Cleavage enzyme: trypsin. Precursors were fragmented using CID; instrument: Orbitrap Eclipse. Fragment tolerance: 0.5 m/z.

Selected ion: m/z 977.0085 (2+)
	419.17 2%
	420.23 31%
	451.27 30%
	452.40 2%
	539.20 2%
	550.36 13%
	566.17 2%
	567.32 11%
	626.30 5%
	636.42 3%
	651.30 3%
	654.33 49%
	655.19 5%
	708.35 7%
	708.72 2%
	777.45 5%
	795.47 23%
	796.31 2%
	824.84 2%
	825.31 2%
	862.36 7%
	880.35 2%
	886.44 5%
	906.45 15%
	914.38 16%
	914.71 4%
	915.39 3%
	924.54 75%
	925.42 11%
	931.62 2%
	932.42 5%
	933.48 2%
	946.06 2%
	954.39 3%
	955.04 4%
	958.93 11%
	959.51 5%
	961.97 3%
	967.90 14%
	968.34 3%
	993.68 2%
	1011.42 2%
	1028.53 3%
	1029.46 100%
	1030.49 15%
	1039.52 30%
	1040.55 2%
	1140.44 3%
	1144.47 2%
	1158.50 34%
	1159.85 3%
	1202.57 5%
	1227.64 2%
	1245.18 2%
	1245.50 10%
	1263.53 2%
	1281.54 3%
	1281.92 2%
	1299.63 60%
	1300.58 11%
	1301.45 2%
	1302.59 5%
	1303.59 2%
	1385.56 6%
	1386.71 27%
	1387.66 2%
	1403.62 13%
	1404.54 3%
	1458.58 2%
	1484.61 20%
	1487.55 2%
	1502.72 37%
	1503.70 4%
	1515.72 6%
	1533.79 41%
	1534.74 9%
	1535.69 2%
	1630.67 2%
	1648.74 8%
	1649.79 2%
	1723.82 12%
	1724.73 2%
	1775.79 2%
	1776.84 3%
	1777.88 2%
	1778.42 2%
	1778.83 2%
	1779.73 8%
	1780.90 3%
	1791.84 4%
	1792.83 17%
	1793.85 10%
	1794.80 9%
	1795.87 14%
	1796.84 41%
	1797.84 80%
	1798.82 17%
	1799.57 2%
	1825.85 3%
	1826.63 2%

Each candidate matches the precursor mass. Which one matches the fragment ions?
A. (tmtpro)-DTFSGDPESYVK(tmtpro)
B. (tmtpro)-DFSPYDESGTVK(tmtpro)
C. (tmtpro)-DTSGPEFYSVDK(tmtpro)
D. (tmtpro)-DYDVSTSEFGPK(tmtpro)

B. Matched ions (b and y): 6 for A, 21 for B, 7 for C and 5 for D.

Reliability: near certain
Peak annotations: 420.23: b1; 451.27: y1; 452.40: y1+i; 550.36: y2; 567.32: b2; 626.30: a3; 636.42: b3-H2O; 651.30: y3; 654.33: b3; 655.19: b3+i; 708.35: y4; 777.45: y5-H2O; 795.47: y5; 796.31: y5+i; 886.44: a5; 906.45: y6-H2O; 914.38: b5; 924.54: y6; 925.42: y6+i; 967.90: precursor-H2O(2+); 1011.42: b6-H2O; 1029.46: b6; 1030.49: b6+i; 1039.52: y7; 1040.55: y7+i; 1140.44: b7-H2O; 1158.50: b7; 1202.57: y8; 1245.50: b8; 1299.63: y9; 1300.58: y9+i; 1302.59: b9; 1303.59: b9+i; 1385.56: b10-H2O; 1386.71: y10; 1387.66: y10+i; 1403.62: b10; 1404.54: b10+i; 1484.61: b11-H2O; 1502.72: b11; 1503.70: b11+i; 1515.72: y11-H2O; 1533.79: y11; 1534.74: y11+i